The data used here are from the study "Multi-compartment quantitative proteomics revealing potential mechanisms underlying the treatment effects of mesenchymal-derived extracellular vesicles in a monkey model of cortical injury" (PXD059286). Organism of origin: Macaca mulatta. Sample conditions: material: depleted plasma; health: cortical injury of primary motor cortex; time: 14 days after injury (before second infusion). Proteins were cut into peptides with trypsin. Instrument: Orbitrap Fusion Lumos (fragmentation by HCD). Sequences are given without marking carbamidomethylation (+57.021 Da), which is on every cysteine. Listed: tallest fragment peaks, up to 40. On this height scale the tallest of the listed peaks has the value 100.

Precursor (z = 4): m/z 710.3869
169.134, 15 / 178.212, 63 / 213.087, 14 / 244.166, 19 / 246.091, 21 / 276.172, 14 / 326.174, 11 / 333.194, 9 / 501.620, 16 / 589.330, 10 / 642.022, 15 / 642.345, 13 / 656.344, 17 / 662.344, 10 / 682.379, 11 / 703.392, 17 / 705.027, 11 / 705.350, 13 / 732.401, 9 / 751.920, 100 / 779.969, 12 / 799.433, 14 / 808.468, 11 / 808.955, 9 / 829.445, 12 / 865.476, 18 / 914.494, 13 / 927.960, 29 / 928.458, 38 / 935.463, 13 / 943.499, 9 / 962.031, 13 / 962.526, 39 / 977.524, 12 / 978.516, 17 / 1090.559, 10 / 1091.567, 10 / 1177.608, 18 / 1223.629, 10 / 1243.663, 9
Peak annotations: 751.92 -> y13(2+), 244.17 -> y4(2+), 865.48 -> y15(2+), 703.39 -> y12(2+), 978.52 -> b8, 501.62 -> y13(3+), 808.47 -> y14(2+), 1223.63 -> b10, 1091.57 -> b9-18, 589.33 -> b5
Rank 1: VFKDVFLEMNIPYSVVRGEQVQLK
Estimated confidence: good
Competing matches: none in contention
Modifications: none
Calculated monoisotopic mass: 2837.5150 Da
Precursor error: +1.2 ppm
Share of listed intensity explained: 32%
Bond coverage: 7 of 23
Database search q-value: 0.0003
Neutral mass: 2837.518 Da
Residues whose order the peaks leave open: V1-V5, F6-E8, Y13-Q20, V21-K24